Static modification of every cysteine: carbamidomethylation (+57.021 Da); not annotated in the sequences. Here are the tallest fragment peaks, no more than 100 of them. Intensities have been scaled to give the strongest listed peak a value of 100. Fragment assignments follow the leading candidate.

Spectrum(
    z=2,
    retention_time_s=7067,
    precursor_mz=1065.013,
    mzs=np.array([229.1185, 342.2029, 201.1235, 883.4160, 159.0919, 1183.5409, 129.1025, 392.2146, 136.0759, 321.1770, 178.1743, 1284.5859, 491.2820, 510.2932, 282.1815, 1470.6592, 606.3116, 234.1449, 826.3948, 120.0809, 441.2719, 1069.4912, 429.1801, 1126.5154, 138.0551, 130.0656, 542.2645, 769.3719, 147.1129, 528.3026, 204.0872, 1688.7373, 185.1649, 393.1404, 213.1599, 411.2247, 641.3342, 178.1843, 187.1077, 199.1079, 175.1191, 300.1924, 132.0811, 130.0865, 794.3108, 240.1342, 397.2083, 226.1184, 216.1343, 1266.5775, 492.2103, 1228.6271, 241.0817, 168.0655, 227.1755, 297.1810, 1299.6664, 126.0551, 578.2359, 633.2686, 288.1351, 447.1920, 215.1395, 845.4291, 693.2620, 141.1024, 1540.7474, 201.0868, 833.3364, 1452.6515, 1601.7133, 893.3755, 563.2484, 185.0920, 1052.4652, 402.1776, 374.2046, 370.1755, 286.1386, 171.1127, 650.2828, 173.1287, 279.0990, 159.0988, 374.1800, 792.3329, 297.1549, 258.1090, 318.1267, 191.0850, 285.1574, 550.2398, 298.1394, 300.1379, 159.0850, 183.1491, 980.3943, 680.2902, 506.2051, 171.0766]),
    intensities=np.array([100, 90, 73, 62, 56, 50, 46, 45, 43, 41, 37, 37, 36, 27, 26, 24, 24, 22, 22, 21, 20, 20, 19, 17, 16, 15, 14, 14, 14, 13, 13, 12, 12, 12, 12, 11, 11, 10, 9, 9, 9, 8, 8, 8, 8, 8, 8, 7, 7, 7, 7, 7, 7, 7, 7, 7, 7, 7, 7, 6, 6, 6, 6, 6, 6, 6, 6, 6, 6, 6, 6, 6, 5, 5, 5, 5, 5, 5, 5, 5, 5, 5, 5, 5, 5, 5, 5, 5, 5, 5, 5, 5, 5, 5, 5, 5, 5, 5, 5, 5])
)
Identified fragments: b2 229.1185, b3 342.2029, a2 201.1235, y9 883.4160, imm(W) 159.0919, y12 1183.5409, y1-H2O 129.1025, y4 392.2146, imm(Y) 136.0759, y3 321.1770, y13 1284.5859, y5 491.2820, b5-H2O 510.2932, int IVS-H2O 282.1815, y14 1470.6592, y6 606.3116, y2 234.1449, y8 826.3948, b4 441.2719, y10 1069.4912, y11 1126.5154, y7 769.3719, y1 147.1129, b5 528.3026, y16 1688.7373, int IV-CO 185.1649, int GGYD 393.1404, int IV 213.1599, b6-H2O 641.3342, int VS 187.1077, int IVS 300.1924, y1-NH3 130.0865, y2-H2O 216.1343, y13-H2O 1266.5775, int II 227.1755, int WT 288.1351, b7 845.4291, y14-H2O 1452.6515, y15 1601.7133, y10-NH3 1052.4652, int WTGG 402.1776, y4-H2O 374.2046, int DVA 286.1386, int VA 171.1127, int YD 279.0990, int MW 318.1267, int SMWT 506.2051
Suggested sequence: DIIVSMWTGGWGGYDVASSK (confidence 0.99)
Chemical formula: C96H141N23O30S
Bonds covered: 18 of 19
Observed mass: 2128.011 Da
Residues the ladder does not order: D1-I2

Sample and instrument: Proteins were subjected to digestion with trypsin. Measured on Orbitrap Fusion Lumos (HCD).